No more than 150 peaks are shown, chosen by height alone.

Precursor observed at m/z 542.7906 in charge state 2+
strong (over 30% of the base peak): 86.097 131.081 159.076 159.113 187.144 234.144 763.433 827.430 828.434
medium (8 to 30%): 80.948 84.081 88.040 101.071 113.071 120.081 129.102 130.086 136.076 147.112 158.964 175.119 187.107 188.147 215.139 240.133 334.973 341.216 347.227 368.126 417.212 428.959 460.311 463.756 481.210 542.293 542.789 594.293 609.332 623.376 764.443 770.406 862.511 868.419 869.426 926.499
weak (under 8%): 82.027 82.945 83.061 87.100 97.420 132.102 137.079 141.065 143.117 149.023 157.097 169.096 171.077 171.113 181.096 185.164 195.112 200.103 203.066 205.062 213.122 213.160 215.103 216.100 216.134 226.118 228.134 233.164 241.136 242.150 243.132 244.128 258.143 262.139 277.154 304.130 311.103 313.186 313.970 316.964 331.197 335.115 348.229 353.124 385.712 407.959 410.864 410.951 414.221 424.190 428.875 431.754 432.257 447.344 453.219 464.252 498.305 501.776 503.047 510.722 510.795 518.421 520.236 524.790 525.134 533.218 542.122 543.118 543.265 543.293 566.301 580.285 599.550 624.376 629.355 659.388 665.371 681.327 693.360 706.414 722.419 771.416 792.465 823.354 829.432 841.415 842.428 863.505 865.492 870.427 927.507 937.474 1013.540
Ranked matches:
1. ASVGM[Oxidation]YLISK - 99%
Calculated mass: 1083.5634 Da
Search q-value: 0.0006
Protein's organism: Homo sapiens
Order not fixed by the main ion series: none
Ion assignments:
immonium K-NH3	84.081
immonium L/I	86.097
immonium L/I 13C	87.100
y1-H2O	129.102
y1-NH3	130.086
a2	131.081
immonium Y	136.076
immonium Y 13C	137.079
b2-H2O	141.065
y1	147.112
internal VG	157.097
b2	159.076
internal SV-CO	159.113
internal SV-H2O	169.096
internal SV	187.107
internal GM[Oxidation]	205.062
y2-H2O	216.134
internal SVG-H2O	226.118
y2	234.144
b3-H2O	240.133
b3-H2O 13C	241.136
internal SVG	244.128
b3	258.143
internal YL	277.154
internal VGM[Oxidation]	304.130
internal M[Oxidation]Y	311.103
y3	347.227
y3 13C	348.229
internal GM[Oxidation]Y	368.126
y6^2	385.712
y7^2	414.221
internal M[Oxidation]YL	424.190
y8-CH4SO^2	431.754
y8-CH4SO^2 13C	432.257
y4	460.311
y8^2	463.756
internal GM[Oxidation]YL	481.210
prec^2	542.789
prec^2 13C	543.293
y5	623.376
y5 13C	624.376
y6-CH4SO	706.414
y7-CH4SO	763.433
y7-CH4SO 13C	764.443
y6	770.406
y6 13C	771.416
y7	827.430
y7 13C	828.434
y7 13C2	829.432
y8	926.499
y8 13C	927.507
y9	1013.540

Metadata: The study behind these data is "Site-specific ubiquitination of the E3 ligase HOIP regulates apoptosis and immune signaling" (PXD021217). Biological source: Homo sapiens. Linear TUBE pulldown from HEK293T lysates, SDS-PAGE with silver staining, HOIP band and above excised, in-gel trypsin digestion; nanoLC C18 1 h gradient on Q Exactive Plus, data-dependent top12 HCD. Recorded for this sample: strain: HEK293T; material: cells; extract: GST-linear TUBE pulldown, in-gel tryptic digest. The digestion used trypsin. Method used for fragmentation: HCD.